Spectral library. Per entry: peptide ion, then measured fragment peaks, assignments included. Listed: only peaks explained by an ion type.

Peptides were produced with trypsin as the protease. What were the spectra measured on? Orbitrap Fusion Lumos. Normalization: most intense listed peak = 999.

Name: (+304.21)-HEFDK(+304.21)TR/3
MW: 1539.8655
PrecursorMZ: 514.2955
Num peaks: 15
175.12 942 y1
259.14 206 y2-17
286.16 352 b2(2+)
305.21 509 tag ion
354.74 880 y3(2+)
414.28 247 a1
417.21 250 b4(2+)
442.27 939 b1
485.78 716 y5(2+)
550.30 359 y6(2+)
571.32 515 b2
806.47 229 y4-17
833.41 999 b4
970.56 338 y5
1099.60 639 y6
Certainty: 85%

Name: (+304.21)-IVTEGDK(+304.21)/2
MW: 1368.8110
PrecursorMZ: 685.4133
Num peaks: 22
305.21 385 tag ion
390.30 425 a1
418.30 999 b1
451.32 696 y1
489.37 65 a2
517.37 624 b2
566.35 103 y2
600.40 35 b3-18
618.42 227 b3
623.37 494 y3
676.41 106 parent-18(2+)
719.46 61 a4
729.44 74 b4-18
734.41 59 y4-18
747.46 334 b4
752.41 251 y4
804.48 76 b5
835.45 41 y5-18
853.46 617 y5
919.51 425 b6
934.52 38 y6-18
952.53 674 y6
Certainty: 99%

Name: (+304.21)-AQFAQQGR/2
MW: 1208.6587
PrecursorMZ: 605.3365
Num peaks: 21
175.12 460 y1
215.11 210 y2-17
232.14 196 y2
343.17 263 y3-17
347.17 177 int(QFA)
348.26 193 a1
360.20 164 y3
376.25 585 b1
471.23 126 y4-17
488.26 249 y4
504.31 878 b2
559.29 338 y5
596.82 192 parent-17(2+)
623.39 152 a3
651.38 999 b3
706.36 421 y6
722.42 670 b4
817.40 204 y7-17
822.48 156 a5
834.42 527 y7
850.47 412 b5
Certainty: 99%